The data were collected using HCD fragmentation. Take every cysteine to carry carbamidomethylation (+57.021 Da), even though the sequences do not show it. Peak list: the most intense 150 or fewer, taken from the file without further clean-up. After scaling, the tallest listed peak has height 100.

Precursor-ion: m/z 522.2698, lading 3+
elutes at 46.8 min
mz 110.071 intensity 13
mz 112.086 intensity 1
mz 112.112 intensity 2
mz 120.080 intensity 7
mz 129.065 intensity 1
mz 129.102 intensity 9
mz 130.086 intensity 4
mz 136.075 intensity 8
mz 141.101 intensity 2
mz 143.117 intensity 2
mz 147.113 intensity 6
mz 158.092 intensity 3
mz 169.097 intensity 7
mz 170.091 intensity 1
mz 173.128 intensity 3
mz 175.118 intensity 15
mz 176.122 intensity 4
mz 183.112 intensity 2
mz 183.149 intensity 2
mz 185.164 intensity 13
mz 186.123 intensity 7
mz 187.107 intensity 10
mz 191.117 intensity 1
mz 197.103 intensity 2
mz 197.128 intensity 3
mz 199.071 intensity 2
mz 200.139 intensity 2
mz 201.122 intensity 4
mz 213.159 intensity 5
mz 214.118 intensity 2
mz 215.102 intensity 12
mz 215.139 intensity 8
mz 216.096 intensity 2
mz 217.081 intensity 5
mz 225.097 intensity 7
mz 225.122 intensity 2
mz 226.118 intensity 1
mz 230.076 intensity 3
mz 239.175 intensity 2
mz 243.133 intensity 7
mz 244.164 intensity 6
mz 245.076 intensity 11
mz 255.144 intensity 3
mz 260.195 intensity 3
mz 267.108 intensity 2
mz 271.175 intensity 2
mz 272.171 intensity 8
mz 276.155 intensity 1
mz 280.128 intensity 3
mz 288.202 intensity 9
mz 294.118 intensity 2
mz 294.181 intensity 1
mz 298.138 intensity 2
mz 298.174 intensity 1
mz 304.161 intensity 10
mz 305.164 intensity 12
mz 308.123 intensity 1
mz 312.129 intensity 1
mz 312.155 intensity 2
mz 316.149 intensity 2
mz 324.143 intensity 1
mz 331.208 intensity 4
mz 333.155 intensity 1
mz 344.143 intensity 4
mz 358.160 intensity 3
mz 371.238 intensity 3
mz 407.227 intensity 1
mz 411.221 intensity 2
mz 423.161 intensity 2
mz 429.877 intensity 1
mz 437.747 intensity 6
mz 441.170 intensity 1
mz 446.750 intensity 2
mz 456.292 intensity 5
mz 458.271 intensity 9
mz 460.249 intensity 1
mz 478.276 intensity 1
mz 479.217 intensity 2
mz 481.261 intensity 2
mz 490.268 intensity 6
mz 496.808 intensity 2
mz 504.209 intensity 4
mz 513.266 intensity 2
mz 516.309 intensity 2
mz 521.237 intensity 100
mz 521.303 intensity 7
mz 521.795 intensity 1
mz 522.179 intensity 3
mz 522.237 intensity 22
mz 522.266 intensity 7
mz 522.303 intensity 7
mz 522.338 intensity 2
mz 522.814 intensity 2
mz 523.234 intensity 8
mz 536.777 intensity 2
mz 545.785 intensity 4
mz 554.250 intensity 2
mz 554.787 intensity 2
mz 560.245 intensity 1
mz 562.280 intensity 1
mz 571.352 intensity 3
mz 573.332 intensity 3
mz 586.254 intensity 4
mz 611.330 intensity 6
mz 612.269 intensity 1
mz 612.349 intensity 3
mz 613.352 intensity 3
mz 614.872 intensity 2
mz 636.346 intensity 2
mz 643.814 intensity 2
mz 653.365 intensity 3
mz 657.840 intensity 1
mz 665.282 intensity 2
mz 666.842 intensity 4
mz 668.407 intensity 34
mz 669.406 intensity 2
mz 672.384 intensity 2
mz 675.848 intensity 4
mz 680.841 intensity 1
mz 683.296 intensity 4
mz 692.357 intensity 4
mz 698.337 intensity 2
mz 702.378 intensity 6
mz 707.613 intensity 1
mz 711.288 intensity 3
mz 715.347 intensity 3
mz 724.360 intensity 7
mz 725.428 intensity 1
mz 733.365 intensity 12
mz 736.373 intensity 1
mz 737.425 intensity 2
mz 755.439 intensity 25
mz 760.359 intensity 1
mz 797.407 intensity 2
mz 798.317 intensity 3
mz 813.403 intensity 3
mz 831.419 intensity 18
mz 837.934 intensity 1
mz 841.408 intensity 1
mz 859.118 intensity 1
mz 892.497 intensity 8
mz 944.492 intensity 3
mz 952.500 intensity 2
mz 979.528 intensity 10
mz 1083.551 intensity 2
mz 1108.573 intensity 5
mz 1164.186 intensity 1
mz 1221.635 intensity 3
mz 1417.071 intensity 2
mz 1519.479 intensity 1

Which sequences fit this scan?
VDELESHSPLSVPR (0.99)

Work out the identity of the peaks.
668.407 (y(6)); 755.439 (y(7)); 175.118 (y(1)); 110.071 (imm H); 733.365 (y(13)^2+); 215.102 (b(2)); 245.076 (internal DE); 979.528 (y(9)); 187.107 (a(2)); 458.271 (y(4)); 272.171 (y(2)); 892.497 (y(8)); 215.139 (internal EL-28); 225.097 (internal SH); 186.123 (y(3)^2+); 724.360 (y(13)-18^2+); 243.133 (internal EL); 522.266 (prec^3+); 437.747 (y(8)-18^2+); 611.330 (y(11)^2+); 490.268 (y(9)^2+); 1108.573 (y(10)); 217.081 (internal ES); 545.785 (y(10)-18^2+); 176.122 (y(1) isotope); 675.848 (y(12)^2+); 344.143 (b(3)); 666.842 (y(12)-18^2+); 201.122 (internal LS); 255.144 (y(2)-17); 197.128 (internal VP); 158.092 (y(1)-17); 173.128 (internal LS-28); 371.238 (y(3)); 571.352 (y(5)); 358.160 (internal DEL); 446.750 (y(8)^2+); 481.261 (y(9)-18^2+); 554.787 (y(10)^2+); 225.122 (internal EL-18); 183.112 (internal LS-18); 316.149 (a(3)); 197.103 (internal SH-28); 737.425 (y(7)-18); 199.071 (internal ES-18); 669.406 (y(6) isotope); 294.118 (internal SHS-18); 441.170 (internal ESHS); 112.086 (imm R-17); 312.129 (internal SHS); 298.174 (internal SPL)

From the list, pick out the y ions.
y1, y2, y3, y4, y5, y6, y7, y8, y9, y10, y11, y12 and y13.

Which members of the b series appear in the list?
b2 and b3.

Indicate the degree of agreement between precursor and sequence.
Theory gives m/z 522.2704; the error is then -1.1 ppm.

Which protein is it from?
Phosphatidylinositol-3-phosphatase SAC1 (SACM1L, Q9NTJ5), residues 504 to 517.